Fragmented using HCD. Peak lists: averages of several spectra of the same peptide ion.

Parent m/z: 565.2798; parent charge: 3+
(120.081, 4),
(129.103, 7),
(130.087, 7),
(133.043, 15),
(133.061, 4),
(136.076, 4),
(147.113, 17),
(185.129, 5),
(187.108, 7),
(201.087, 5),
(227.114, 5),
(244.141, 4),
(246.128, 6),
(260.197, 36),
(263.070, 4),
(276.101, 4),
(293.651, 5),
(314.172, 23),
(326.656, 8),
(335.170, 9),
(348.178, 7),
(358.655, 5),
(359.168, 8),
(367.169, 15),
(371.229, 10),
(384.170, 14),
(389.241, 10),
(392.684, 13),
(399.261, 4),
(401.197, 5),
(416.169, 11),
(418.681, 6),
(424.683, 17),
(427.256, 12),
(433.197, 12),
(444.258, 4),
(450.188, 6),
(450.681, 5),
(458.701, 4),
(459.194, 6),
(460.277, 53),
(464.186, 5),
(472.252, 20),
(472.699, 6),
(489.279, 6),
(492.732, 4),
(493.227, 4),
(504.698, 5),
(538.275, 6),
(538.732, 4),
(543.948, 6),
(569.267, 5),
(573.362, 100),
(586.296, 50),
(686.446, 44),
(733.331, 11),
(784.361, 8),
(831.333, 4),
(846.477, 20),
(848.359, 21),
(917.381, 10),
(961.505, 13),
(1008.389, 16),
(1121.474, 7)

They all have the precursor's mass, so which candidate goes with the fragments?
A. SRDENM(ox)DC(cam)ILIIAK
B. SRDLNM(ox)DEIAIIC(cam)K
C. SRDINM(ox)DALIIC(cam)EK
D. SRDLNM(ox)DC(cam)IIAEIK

D. Matches (b and y ions) = 3 for A, 12 for B, 12 for C and 20 for D.

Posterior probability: 0.99
Identified fragments: 129.103 = y1-H2O | 130.087 = y1-NH3 | 133.043 = imm(C(cam)) | 147.113 = y1 | 185.129 = int(IA) | 201.087 = int(AE) | 227.114 = b2-NH3 | 244.141 = b2 | 260.197 = y2 | 263.070 = int(M(ox)D) | 293.651 = b5(2+) | 314.172 = int(IAE) | 358.655 = b6-NH3(2+) | 359.168 = b3 | 367.169 = b6(2+) | 371.229 = y3-H2O | 389.241 = y3 | 416.169 = b7-NH3(2+) | 424.683 = b7(2+) | 427.256 = int(IIAE) | 444.258 = a4 | 460.277 = y4 | 472.252 = b4 | 504.698 = b8(2+) | 543.948 = prec-CH4SO(3+) | 569.267 = b5-NH3 | 573.362 = y5 | 586.296 = b5 | 686.446 = y6 | 733.331 = b6 | 784.361 = b7-CH4SO | 831.333 = b7-NH3 | 846.477 = y7 | 848.359 = b7 | 961.505 = y8 | 1008.389 = b8 | 1121.474 = b9